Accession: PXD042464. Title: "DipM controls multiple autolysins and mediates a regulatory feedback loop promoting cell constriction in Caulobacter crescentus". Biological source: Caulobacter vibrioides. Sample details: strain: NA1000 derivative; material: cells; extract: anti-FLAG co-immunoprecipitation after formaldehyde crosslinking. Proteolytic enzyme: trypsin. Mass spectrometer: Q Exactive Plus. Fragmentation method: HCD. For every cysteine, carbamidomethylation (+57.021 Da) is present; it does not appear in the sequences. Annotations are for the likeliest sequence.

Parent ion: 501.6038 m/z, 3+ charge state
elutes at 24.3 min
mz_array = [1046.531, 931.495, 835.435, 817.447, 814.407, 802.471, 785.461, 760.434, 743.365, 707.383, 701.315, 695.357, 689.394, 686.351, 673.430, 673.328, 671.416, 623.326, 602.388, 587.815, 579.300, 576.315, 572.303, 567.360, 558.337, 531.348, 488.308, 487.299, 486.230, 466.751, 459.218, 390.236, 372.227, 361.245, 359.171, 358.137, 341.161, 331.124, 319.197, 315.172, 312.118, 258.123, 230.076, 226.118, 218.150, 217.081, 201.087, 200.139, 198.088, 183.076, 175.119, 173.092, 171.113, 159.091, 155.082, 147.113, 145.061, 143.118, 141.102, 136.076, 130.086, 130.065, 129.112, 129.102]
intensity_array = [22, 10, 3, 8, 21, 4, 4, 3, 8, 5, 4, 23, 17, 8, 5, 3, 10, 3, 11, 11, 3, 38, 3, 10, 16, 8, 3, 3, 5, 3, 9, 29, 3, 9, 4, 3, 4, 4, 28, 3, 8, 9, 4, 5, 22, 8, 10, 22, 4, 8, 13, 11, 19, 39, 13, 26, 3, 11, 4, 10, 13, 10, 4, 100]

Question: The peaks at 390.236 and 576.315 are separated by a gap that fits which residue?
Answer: The gap is 186.079, which matches tryptophan (W), residue mass 186.079.

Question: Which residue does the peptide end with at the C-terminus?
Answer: K = lysine.

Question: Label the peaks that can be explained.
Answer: 129.102 -> y1-H2O; 130.086 -> y1-NH3; 143.118 -> a2; 145.061 -> int. GS; 147.113 -> y1; 155.082 -> int. AT-H2O; 159.091 -> Imm-W; 171.113 -> b2; 173.092 -> int. AT; 200.139 -> y2-H2O; 218.150 -> y2; 230.076 -> int. DN; 258.123 -> int. WA; 319.197 -> y3; 341.161 -> int. WAT-H2O; 358.137 -> int. DNGA; 359.171 -> int. WAT; 372.227 -> y4-H2O; 390.236 -> y4; 572.303 -> b6; 576.315 -> y5; 579.300 -> y11-NH3(2+); 587.815 -> y11(2+); 623.326 -> y12(2+); 686.351 -> b7; 689.394 -> y6; 695.357 -> y14(2+); 743.365 -> b8; 760.434 -> y7; 814.407 -> b9; 817.447 -> y8; 931.495 -> y9; 1046.531 -> y10

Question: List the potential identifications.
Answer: IGSAKDNGAIWATAK
P(correct): 0.99